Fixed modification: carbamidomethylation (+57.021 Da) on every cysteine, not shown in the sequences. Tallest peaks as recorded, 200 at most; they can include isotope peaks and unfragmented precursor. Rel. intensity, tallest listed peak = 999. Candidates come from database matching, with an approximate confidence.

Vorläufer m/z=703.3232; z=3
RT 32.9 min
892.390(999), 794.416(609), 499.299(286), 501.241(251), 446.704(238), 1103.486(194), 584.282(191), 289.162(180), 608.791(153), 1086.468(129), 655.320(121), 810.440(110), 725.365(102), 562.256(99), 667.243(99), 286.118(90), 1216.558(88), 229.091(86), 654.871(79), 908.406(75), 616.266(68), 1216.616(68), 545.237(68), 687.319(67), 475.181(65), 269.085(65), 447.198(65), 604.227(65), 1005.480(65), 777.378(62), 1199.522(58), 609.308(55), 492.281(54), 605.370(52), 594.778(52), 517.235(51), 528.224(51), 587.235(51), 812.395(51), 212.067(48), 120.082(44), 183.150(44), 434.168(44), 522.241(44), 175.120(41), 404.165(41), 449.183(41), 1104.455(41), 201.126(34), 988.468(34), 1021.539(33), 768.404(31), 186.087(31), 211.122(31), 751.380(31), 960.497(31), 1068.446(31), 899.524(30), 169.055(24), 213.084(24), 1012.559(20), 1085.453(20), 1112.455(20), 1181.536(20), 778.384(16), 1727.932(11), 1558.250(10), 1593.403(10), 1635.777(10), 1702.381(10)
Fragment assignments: [(175.12, "y_1"), (289.16, "y_2"), (501.24, "y_4"), (892.39, "y_7"), (446.70, "y_7^2+"), (1005.48, "y_8"), (229.09, "b_2"), (286.12, "b_3"), (449.18, "b_4"), (562.26, "b_5"), (1103.49, "b_11"), (1216.56, "b_12"), (584.28, "y_5-98"), (794.42, "y_7-98"), (988.47, "y_8-17"), (1021.54, "y_9-98"), (212.07, "b_2-17"), (269.09, "b_3-17"), (545.24, "b_5-17"), (616.27, "b_6-17"), (687.32, "b_7-17"), (1086.47, "b_11-17"), (1199.52, "b_12-17"), (186.09, "AN internal")]
Proposed peptide: NNGYLAANGNNIPLT[Phospho]PDNR (99%)
Theoretical neutral mass: 2106.9484 Da
Matched intensity: 61%
Cleavages seen: 9 of 18
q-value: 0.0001
Observed mass: 2106.948 Da

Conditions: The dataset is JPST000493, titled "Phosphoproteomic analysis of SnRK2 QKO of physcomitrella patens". Sample conditions: organism: Physcomitrella patens. The proteins underwent trypsin digestion. The instrument was TripleTOF 5600.